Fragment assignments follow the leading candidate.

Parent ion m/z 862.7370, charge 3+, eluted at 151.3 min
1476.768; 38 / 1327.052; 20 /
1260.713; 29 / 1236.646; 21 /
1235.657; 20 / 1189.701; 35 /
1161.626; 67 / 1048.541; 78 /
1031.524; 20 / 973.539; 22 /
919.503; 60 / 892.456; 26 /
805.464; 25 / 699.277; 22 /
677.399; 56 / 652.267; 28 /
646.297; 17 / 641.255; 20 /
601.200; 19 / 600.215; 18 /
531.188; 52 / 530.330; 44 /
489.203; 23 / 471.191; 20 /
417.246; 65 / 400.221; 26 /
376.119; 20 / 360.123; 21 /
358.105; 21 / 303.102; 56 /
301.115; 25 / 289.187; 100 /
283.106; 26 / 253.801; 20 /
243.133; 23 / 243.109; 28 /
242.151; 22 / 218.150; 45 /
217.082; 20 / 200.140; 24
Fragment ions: 218.15 = y2 +AK, 289.19 = y3 +A, 417.25 = y4 +Q, 530.33 = y5 +L, 677.40 = y6 +F, 805.46 = y7 +Q, 919.50 = y8 +N, 1048.54 = y9 +E, 1161.63 = y10 +L, 1476.77 = y13 +SEV, 303.10 = b2 +(ac)-ME, 360.12 = b3 +G, 531.19 = b5 +NG, 200.14 = y2-18, 400.22 = y4-17, 1031.52 = y9-17, 699.28 = b7-18, 217.08 = internal SE, 242.15 = internal LQ, 243.11 = internal NQ, 243.13 = internal LE, 283.11 = internal EGN-18, 301.12 = internal EGN
Rank 1: (ac)-MEGNGSVDMFSEVLENQFLQAAK (high)
PTMs: acetylation on the N-terminus | Monoisotopic mass: 2585.1778 Da | Precursor error: +4.4 ppm | Bonds covered: 13 of 22 | Protein match: Thioredoxin domain-containing protein 9 (Txndc9, Q9CQ79) | Taxon: Mus musculus | Order taken from the database: M1-E2, N4-G5, S6-F10, S11-V13, A22-K23

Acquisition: Sample: Mus musculus. Cleavage enzyme: trypsin. The peptide ions were fragmented by HCD; the mass spectrometer was Q Exactive Plus.